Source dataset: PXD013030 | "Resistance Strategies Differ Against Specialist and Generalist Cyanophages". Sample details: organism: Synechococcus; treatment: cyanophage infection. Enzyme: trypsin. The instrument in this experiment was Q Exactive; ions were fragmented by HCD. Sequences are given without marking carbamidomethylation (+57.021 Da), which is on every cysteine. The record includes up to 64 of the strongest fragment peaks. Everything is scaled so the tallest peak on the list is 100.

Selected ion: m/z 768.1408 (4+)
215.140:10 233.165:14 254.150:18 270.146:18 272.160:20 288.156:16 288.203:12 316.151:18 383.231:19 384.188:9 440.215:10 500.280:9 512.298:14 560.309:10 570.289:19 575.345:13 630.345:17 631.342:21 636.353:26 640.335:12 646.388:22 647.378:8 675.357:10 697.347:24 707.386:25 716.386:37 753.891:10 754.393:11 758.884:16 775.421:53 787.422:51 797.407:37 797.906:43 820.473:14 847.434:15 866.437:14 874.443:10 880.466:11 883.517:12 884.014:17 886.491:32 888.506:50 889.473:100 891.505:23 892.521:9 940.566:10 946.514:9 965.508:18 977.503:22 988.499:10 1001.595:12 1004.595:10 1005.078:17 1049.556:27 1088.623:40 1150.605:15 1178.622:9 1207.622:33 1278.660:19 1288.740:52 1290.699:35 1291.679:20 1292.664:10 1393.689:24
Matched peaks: no ion series assigned
Interpretation: unassigned
Neutral mass: 3068.534 Da